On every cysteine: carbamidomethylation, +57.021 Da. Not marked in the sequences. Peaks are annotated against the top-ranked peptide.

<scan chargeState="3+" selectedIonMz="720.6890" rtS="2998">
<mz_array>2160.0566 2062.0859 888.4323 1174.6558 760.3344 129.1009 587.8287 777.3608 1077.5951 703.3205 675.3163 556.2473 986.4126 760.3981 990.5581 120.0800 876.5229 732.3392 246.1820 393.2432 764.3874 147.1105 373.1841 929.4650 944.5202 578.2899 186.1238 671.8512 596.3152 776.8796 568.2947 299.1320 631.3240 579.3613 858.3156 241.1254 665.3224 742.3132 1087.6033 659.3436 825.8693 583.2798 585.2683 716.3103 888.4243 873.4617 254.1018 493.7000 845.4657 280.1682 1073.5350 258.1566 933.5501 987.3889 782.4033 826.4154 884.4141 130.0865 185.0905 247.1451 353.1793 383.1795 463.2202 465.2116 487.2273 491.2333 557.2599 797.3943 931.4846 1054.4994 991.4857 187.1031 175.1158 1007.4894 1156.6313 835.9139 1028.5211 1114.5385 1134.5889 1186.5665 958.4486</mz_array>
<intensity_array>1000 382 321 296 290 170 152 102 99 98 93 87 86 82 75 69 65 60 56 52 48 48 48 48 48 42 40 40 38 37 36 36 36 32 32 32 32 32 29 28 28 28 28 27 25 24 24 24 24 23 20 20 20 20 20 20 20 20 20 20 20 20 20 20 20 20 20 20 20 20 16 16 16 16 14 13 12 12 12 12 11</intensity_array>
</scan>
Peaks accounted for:
120.0800	immonium F
129.1009	y1-18
130.0865	y1-17
147.1105	y1
186.1238	int(GK)
241.1254	b2-17
246.1820	y2
247.1451	int(VF)
258.1566	b2
373.1841	b3
393.2432	y3
487.2273	b5
493.7000	b9^2
556.2473	b6-98
579.3613	y5
587.8287	y12^2
703.3205	b7-98
760.3344	b8-98
825.8693	b17-18^2
845.4657	y18-98^2
858.3156	b8
876.5229	y8
884.4141	b18^2
888.4323	b9-98
933.5501	y9
986.4126	b9
990.5581	y10
1007.4894	b20^2
1077.5951	y11
1156.6313	y12-18
1174.6558	y12
1186.5665	b13-98
2160.0566	parent
Best candidate: TRDGGS[+79.9663]FGKPSGGPSLSVFVK (99%)
Mods: phosphorylation on S6 | Monoisotopic mass: 2159.0412 Da | Precursor mass error: +1.8 ppm | Share of listed intensity explained: 65% | Bonds covered: 13 of 20 | Neutral mass: 2159.045 Da | Stretches of unproven order: T1-R2, S6-G8, P14-L16, S17-V18

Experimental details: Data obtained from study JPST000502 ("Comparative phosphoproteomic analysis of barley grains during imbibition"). Sample details: organism: Hordeum vulgare; strain: Golden Promise; material: embryo; extract: phosphopeptide enrichment (HAMMOC, titania). Proteins were proteolysed with trypsin. Note that the instrument was TripleTOF 5600.